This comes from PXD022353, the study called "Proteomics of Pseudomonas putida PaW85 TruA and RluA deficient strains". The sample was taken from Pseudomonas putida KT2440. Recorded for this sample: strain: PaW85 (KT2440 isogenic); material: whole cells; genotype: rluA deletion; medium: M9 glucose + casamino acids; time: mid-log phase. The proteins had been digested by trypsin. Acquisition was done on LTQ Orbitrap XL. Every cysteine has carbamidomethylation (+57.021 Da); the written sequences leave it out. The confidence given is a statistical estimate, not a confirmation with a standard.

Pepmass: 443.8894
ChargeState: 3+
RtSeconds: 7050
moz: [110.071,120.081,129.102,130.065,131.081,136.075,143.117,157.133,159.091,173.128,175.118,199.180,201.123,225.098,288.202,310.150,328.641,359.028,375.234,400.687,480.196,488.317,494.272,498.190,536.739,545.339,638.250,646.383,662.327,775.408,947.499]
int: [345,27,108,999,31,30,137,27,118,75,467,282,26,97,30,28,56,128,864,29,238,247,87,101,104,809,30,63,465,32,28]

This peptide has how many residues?
12 residues in total.

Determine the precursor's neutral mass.
The m/z less the proton mass (1.00728), all multiplied by 3, is 1328.646 Da.

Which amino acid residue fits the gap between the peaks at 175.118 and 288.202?
The observed gap, 113.084, agrees with the residue mass of leucine or isoleucine (L/I), 113.084.

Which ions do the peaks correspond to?
175.12 (y1+ +R) | 288.20 (y2+ +L) | 375.23 (y3+ +S) | 488.32 (y4+ +L) | 545.34 (y5+ +G) | 646.38 (y6+ +T) | 947.50 (y8+ +DW) | 498.19 (b5+) | 131.08 (a2+) | 173.13 (int LS-CO) | 201.12 (int LS) | 225.10 (int SH) | 110.07 (immonium H) | 159.09 (immonium W)

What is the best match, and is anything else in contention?
ASSHDWTGLSLR
Reliability: very high

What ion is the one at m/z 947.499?
mz=947.499; ion=y8+; description=the last 8 residues (DWTGLSLR), charge 1+

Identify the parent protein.
Iron(III) iron ABC transporter, periplasmic iron-binding protein (fbpA, Q88CI5), residues 113 to 124.

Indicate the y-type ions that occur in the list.
y1, y2, y3, y4, y5, y6 and y8.

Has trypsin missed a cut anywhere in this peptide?
It has none.